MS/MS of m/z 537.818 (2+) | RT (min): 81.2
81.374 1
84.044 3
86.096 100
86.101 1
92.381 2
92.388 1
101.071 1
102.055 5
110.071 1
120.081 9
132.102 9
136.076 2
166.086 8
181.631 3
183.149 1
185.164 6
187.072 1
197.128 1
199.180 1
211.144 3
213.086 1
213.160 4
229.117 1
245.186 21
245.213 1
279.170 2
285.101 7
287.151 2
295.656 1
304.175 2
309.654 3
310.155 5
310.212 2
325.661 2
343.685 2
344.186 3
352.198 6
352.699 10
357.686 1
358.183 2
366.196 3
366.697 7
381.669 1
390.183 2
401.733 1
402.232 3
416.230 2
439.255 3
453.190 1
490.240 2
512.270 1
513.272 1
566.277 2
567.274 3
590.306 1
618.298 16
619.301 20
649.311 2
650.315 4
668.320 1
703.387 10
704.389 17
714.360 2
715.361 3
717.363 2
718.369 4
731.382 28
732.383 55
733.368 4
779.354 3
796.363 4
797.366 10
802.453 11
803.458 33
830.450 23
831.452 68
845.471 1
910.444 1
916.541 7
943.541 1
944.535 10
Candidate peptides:
  FRGEQIVIL: firm, 98%
Mods: none
Chemical formula: C50H83N13O13
Monoisotopic mass: 1073.6233 Da
Explained intensity: 41%
Peptide ends: one end was not made by the enzyme
Residues whose order the peaks leave open: F1-R2, G3-E4
Fragment matches:
  132.102 y1
  245.186 y2
  304.175 b2
  490.240 b4
  618.298 b5
  309.654 b5(2+)
  731.382 b6
  366.196 b6(2+)
  830.450 b7
  943.541 b8
  287.151 b2-NH3
  714.360 b6-NH3
  590.306 a5
  703.387 a6
  802.453 a7
  84.044 imm E-H2O
  86.096 imm L/I
  101.071 imm Q
  102.055 imm E
  120.081 imm F

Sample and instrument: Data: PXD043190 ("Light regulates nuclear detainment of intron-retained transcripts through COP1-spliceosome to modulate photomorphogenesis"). Biological source: Arabidopsis thaliana. Experimental condition: genotype: DCS2 overexpression (YFP tag); treatment: immunoprecipitation bait DCS2 (YFP tag). Digest: trypsin. Fragmentation was carried out by HCD, with Orbitrap Fusion as the instrument.